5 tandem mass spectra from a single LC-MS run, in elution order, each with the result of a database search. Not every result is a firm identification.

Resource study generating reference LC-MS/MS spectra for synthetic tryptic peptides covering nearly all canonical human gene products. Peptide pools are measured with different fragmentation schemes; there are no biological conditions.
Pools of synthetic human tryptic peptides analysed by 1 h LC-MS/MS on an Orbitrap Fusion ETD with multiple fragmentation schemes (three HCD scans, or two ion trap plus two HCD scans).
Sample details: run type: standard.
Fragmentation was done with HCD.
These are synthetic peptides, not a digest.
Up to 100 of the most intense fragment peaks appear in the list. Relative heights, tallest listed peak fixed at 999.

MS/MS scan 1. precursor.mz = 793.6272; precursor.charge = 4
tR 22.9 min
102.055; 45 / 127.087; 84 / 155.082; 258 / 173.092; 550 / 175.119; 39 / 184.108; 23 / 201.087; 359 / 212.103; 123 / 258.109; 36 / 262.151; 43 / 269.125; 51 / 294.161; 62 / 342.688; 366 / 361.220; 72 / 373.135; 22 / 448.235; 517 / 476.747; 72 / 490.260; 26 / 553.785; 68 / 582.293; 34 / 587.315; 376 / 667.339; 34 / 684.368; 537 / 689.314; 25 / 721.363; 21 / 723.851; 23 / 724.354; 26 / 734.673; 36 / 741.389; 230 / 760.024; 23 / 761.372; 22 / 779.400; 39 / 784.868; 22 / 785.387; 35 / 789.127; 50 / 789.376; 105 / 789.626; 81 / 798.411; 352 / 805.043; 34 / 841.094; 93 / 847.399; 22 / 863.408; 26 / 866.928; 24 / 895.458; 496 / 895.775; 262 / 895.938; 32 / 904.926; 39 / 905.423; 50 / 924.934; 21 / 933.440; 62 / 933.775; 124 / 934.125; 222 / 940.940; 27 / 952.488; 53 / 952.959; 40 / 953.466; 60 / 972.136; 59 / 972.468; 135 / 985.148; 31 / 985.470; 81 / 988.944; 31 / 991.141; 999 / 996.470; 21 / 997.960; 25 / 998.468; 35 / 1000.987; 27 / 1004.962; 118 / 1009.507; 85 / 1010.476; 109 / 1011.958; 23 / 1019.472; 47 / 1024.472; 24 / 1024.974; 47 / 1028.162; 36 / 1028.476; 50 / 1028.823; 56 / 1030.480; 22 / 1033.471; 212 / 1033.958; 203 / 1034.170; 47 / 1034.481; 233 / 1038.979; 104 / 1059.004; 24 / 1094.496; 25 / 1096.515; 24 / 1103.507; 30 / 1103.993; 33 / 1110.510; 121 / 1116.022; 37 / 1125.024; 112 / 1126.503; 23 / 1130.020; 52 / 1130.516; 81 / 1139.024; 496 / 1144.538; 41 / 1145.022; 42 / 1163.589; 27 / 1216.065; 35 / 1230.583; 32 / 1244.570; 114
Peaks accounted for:
y1: 175.119
y2: 262.151
y3: 361.220
y4: 490.260
y5: 587.315
y5++: 294.161
y6: 684.368
y6++: 342.688
y7: 741.389
y8: 798.411
y9: 895.458
y9++: 448.235
y10: 952.488
y10++: 476.747
y11: 1009.507
y12++: 553.785
y13: 1163.589
y13++: 582.293
y16++: 723.851
y24+++: 779.400
y26+++: 841.094
y29+++: 972.136
y30+++: 991.141
b2: 201.087
b3: 258.109
b4: 373.135
b16++: 863.408
b19++: 1004.962
b20++: 1033.471
b20+++: 689.314
b22++: 1110.510
b23++: 1139.024
b25++: 1216.065
b26++: 1244.570
y6-NH3: 667.339
b20-H2O++: 1024.472
b23-H2O++: 1130.020
b23-NH3++: 1130.516
a2: 173.092
precursor-H2O++++: 789.127
precursor-NH3++++: 789.376
internal PG-CO: 127.087
internal PG: 155.082
internal GPG: 212.103
internal GPGG: 269.125
E immonium: 102.055
y16++ 13C: 724.354
precursor-NH3++++ 13C: 789.626
y29+++ 13C: 972.468
b20-H2O++ 13C: 1024.974
Best candidate: AEGDDYGQPRSPARPQPGEGPGGPGGPPEVSR (firm, 99%)
Explained intensity: 74%; Backbone bonds with an ion: 19 of 31; Observed mass: 3170.480 Da; Order not shown by the fragments: A1-E2, D5-Y6, G7-Q8, P9-Q16, P17-E19

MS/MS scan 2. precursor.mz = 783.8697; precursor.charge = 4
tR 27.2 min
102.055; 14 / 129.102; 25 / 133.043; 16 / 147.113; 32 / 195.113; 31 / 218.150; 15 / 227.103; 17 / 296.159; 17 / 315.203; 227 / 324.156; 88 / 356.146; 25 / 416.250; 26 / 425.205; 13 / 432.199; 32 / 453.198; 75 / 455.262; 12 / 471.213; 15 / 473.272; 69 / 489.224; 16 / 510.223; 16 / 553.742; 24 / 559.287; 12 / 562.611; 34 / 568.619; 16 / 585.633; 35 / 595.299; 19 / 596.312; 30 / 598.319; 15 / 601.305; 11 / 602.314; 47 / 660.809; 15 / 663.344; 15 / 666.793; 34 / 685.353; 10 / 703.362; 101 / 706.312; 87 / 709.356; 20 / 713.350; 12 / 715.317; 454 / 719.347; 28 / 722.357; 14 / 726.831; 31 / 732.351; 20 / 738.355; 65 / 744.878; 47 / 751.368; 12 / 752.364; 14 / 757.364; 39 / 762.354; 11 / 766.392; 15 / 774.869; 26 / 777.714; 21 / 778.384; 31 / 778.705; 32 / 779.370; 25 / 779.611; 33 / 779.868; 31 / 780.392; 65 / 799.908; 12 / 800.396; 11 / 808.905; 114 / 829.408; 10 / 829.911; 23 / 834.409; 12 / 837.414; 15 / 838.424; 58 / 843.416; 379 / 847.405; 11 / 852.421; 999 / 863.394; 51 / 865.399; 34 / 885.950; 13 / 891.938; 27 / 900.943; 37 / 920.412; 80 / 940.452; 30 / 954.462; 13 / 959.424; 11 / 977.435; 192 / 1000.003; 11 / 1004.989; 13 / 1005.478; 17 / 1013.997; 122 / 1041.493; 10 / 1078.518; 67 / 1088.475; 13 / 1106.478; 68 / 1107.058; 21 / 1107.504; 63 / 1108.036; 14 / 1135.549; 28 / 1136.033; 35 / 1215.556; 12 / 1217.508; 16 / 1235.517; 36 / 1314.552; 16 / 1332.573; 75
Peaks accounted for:
y1: 147.113
y2: 218.150
y3: 315.203
y4: 416.250
y5: 473.272
y6: 602.314
y7: 703.362
y8: 863.394
y8++: 432.199
y9: 920.412
y10: 977.435
y10++: 489.224
y11: 1106.478
y11++: 553.742
y12: 1235.517
y13: 1332.573
y13++: 666.793
y14++: 715.317
b6: 663.344
b8: 865.399
b11++: 596.312
b13++: 709.356
b14++: 744.878
b15++: 780.392
b16++: 808.905
b17++: 852.421
b17+++: 568.619
b18++: 900.943
b20++: 1013.997
b21++: 1078.518
b21+++: 719.347
b22+++: 738.355
b23++: 1135.549
b23+++: 757.364
b24++: 1215.556
y1-H2O: 129.102
y5-H2O: 455.262
y7-H2O: 685.353
y10-H2O: 959.424
y11-H2O: 1088.475
y12-H2O: 1217.508
y13-H2O: 1314.552
y14-H2O++: 706.312
b16-H2O++: 799.908
b16-NH3++: 800.396
b17-H2O++: 843.416
b18-H2O++: 891.938
b20-H2O++: 1004.989
b20-NH3++: 1005.478
a8: 837.414
precursor-H2O++++: 779.370
precursor-NH3++++: 779.611
internal PP: 195.113
internal PE: 227.103
internal PPE: 324.156
internal PEE: 356.146
internal PPEE: 453.198
internal PPEEG: 510.223
E immonium: 102.055
C(cam) immonium: 133.043
precursor-NH3++++ 13C: 779.868
Best candidate: KSSFNVSDVARPEAAGSPPEEGGC[+57.0215]TEGTPAK (firm, 99%)
Explained intensity: 85%; Backbone bonds with an ion: 21 of 30; Observed mass: 3131.450 Da; Order not shown by the fragments: K1-V6, S7-D8, V9-R11, P12-E13

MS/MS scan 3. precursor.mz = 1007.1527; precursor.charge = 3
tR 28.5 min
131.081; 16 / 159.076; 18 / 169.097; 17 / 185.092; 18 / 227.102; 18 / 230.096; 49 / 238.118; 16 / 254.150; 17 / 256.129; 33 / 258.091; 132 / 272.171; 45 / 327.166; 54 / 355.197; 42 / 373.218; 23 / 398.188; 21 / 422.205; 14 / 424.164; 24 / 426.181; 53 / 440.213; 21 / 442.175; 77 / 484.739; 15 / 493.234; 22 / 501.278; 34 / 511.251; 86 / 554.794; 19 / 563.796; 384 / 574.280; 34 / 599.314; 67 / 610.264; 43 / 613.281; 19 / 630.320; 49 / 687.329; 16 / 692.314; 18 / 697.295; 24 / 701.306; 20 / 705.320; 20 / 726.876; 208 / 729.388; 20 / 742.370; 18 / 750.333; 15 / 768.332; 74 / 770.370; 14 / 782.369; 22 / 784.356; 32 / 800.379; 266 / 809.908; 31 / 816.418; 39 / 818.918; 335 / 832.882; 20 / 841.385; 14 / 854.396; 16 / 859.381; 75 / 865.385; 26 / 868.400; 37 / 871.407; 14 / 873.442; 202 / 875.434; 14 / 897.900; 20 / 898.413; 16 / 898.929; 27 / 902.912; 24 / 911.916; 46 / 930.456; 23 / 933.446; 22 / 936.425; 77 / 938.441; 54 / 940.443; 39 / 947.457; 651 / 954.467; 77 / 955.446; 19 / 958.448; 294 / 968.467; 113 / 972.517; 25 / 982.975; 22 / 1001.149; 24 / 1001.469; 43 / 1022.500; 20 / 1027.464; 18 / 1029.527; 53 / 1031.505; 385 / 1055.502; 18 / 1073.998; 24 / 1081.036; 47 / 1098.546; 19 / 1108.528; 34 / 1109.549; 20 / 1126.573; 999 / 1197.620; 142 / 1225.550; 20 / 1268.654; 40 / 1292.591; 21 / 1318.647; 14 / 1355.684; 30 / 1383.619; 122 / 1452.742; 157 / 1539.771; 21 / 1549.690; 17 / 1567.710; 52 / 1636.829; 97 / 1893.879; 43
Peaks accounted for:
y2: 272.171
y3: 373.218
y4: 501.278
y5: 630.320
y6: 729.388
y7: 816.418
y8: 873.442
y9: 972.517
y10: 1029.527
y11++: 563.796
y12: 1197.620
y12++: 599.314
y13: 1268.654
y14: 1355.684
y15: 1452.742
y15++: 726.876
y16: 1539.771
y17: 1636.829
y17++: 818.918
y18++: 898.929
y19++: 947.457
y20++: 982.975
y21++: 1031.505
y22++: 1081.036
y29+++: 954.467
b2: 159.076
b3: 256.129
b7: 687.329
b9: 859.381
b10: 958.448
b11: 1055.502
b14: 1383.619
b14++: 692.314
b16: 1567.710
b16++: 784.356
b17++: 832.882
b19++: 911.916
b20: 1893.879
b23++: 1073.998
y11-NH3: 1109.549
y11-H2O++: 554.794
y17-H2O++: 809.908
y21-H2O++: 1022.500
b3-H2O: 238.118
b10-H2O: 940.443
b12-H2O: 1108.528
b16-H2O: 1549.690
b19-H2O++: 902.912
a2: 131.081
a10: 930.456
precursor-H2O+++: 1001.149
precursor-NH3+++: 1001.469
internal AP: 169.097
internal PS: 185.092
internal PE: 227.102
internal PC[+57.0215]-CO: 230.096
internal PGV: 254.150
internal PC[+57.0215]: 258.091
internal QTP: 327.166
internal PEK: 355.197
internal PAPC[+57.0215]: 426.181
internal PSPSA: 440.213
internal PC[+57.0215]PS: 442.175
internal PSPSAA: 511.251
internal PAPC[+57.0215]PS: 610.264
Best candidate: SAPEKSSGDVPAPC[+57.0215]PSPSAAPGVGSVEQTPR (firm, 99%)
Explained intensity: 70%; Backbone bonds with an ion: 24 of 30; Observed mass: 3018.436 Da; Order not shown by the fragments: S1-A2, E4-S7, G8-D9, P30-R31

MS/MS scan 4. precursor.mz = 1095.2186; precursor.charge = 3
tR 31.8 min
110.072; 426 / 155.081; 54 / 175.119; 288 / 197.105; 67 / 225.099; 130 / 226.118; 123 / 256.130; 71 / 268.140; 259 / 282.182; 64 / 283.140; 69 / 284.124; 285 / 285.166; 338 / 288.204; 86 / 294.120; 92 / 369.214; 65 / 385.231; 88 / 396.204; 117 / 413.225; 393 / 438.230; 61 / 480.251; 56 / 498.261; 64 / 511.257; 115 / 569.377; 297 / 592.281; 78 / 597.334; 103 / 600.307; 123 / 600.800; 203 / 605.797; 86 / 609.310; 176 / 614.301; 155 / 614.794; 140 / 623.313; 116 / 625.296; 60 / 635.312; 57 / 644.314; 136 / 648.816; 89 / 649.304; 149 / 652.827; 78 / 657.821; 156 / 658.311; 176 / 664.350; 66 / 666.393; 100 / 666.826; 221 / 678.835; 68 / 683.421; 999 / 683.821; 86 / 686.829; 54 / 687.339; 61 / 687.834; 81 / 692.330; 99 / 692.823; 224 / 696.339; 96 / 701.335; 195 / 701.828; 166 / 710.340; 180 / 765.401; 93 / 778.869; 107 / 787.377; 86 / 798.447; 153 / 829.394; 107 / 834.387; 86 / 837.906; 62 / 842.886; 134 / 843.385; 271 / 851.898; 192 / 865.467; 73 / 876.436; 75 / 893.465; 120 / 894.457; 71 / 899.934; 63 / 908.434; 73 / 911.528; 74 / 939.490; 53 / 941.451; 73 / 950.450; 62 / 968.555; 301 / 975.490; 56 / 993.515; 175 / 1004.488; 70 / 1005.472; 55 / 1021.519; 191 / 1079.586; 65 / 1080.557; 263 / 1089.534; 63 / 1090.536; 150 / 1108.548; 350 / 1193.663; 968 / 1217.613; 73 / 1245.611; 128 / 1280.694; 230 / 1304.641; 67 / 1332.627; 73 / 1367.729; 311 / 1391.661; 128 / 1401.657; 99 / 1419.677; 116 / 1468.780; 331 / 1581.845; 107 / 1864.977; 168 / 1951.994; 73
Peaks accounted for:
y1: 175.119
y2: 288.204
y5: 569.377
y6: 683.421
y7: 798.447
y8: 911.528
y9: 968.555
y11: 1193.663
y11++: 597.334
y12: 1280.694
y13: 1367.729
y14: 1468.780
y15: 1581.845
y18: 1864.977
y19: 1951.994
b2: 285.166
b3: 413.225
b6: 664.350
b7: 765.401
b8: 893.465
b9: 1021.519
b9++: 511.257
b10: 1108.548
b11: 1245.611
b11++: 623.313
b12: 1332.627
b12++: 666.826
b13: 1419.677
b13++: 710.340
b15++: 787.377
b16++: 851.898
b17++: 908.434
y6-NH3: 666.393
y10-NH3: 1079.586
b2-NH3: 268.140
b3-NH3: 396.204
b8-NH3: 876.436
b8-H2O++: 438.230
b9-NH3: 1004.488
b10-H2O: 1090.536
b11-H2O++: 614.301
b11-NH3++: 614.794
b12-H2O++: 657.821
b12-NH3++: 658.311
b13-H2O: 1401.657
b13-H2O++: 701.335
b13-NH3++: 701.828
b15-NH3++: 778.869
b16-H2O++: 842.886
b16-NH3++: 843.385
b17-NH3++: 899.934
b18-NH3++: 950.450
a3: 385.231
a8: 865.467
a10: 1080.557
a11: 1217.613
a12: 1304.641
precursor-NH3+++: 1089.534
internal PG: 155.081
internal SH-CO: 197.105
internal SH: 225.099
internal QP: 226.118
internal PGT: 256.130
internal PAL: 282.182
internal PQG: 283.140
internal PGE: 284.124
internal PQGLDN: 625.296
H immonium: 110.072
Best candidate: QRQPPGTQQSHSSPGEITSSPQGLDNPALLR (fair, 75%); or RQQPPGTQQSHSSPGEITSSPQGLDNPALLR (speculative, 25%)
Observed mass: 3282.634 Da

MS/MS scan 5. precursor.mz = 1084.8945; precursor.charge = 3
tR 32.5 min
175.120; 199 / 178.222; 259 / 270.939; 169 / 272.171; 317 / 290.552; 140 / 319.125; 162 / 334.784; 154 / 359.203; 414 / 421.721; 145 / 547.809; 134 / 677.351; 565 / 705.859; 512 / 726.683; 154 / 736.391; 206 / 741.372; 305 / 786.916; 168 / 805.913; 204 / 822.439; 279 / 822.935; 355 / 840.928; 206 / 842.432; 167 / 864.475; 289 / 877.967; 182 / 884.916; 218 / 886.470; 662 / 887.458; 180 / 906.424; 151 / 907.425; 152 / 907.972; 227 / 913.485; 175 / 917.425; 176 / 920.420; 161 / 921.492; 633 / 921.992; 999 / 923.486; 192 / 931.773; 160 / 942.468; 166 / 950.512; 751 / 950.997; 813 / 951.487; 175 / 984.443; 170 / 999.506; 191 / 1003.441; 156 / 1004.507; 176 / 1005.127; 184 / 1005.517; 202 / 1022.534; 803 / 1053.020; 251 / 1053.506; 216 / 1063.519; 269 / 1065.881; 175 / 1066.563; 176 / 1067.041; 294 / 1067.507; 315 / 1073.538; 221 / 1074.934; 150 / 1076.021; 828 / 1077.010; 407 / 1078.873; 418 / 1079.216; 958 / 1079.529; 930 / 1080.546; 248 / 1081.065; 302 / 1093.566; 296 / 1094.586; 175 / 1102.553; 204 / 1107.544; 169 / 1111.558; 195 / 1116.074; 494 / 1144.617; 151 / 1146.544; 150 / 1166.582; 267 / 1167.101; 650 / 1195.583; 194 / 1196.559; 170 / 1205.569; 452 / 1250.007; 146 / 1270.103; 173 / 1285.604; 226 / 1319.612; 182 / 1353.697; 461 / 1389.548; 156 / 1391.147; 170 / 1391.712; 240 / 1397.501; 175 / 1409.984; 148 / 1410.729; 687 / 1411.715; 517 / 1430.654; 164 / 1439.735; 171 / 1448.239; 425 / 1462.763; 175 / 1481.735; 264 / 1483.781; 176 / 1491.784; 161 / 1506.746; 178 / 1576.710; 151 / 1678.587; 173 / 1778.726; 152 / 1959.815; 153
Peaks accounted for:
y1: 175.120
y2: 272.171
y3: 359.203
y8: 864.475
y9: 921.492
y10: 1022.534
y11: 1093.566
y13: 1353.697
y13++: 677.351
y14: 1410.729
y14++: 705.859
y15: 1481.735
y15++: 741.372
y17++: 840.928
y28++: 1462.763
b14++: 786.916
b15++: 822.439
b16++: 886.470
b17++: 921.992
b18++: 950.512
b20++: 1080.546
b21++: 1116.074
b22++: 1166.582
y10-H2O: 1004.507
y10-NH3: 1005.517
b16-NH3++: 877.967
b17-NH3++: 913.485
b21-NH3++: 1107.544
precursor-H2O+++: 1078.873
precursor-NH3+++: 1079.216
b15++ 13C: 822.935
Best candidate: KLSLQERPAGSYLEAQAGPYATGPASHISPR (good, 90%)
Explained intensity: 44%; Backbone bonds with an ion: 13 of 30; Observed mass: 3251.662 Da; Order not shown by the fragments: K1-S3, L4-E14, P19-Y20, P24-I28